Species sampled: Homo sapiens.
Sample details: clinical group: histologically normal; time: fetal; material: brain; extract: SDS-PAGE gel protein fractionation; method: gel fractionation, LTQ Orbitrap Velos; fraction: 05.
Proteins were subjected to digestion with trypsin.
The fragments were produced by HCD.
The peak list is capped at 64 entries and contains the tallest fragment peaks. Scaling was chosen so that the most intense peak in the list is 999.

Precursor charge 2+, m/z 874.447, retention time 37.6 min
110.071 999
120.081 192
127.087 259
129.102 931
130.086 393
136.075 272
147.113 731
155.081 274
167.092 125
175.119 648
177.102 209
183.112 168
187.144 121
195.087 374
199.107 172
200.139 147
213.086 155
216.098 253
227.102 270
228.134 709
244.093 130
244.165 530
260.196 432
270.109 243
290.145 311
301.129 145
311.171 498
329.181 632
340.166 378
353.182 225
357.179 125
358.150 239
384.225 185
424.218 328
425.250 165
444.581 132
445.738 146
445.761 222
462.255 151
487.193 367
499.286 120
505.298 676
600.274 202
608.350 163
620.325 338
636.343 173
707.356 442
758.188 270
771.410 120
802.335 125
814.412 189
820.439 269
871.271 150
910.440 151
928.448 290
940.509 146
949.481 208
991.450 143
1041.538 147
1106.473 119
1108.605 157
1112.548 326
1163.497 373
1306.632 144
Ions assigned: 110.071 = Imm-H | 129.102 = y1-H2O | 130.086 = y1-NH3 | 136.075 = Imm-Y | 147.113 = y1 | 167.092 = GH-CO internal | 195.087 = GH internal | 200.139 = a2 | 216.098 = NT internal | 228.134 = b2 | 260.196 = y2 | 301.129 = HY internal | 311.171 = b3-H2O | 329.181 = b3 | 358.150 = GHY internal | 487.193 = GHYE internal | 499.286 = b5 | 505.298 = y5 | 608.350 = a6 | 620.325 = y6 | 636.343 = b6 | 707.356 = y7 | 820.439 = y8 | 910.440 = b8-H2O | 928.448 = b8 | 949.481 = y9 | 1041.538 = b9 | 1112.548 = y10 | 1306.632 = y12
Possible sequences:
#1 LNTIGHYEISN[+0.9840]GSTIK (0.99)
Mods: deamidation on N11 | Chemical formula: C76H122N20O27 | Monoisotopic mass: 1746.8788 Da | Intensity explained: 58% | Protein's organism: Homo sapiens | Precursor neutral mass: 1746.879 Da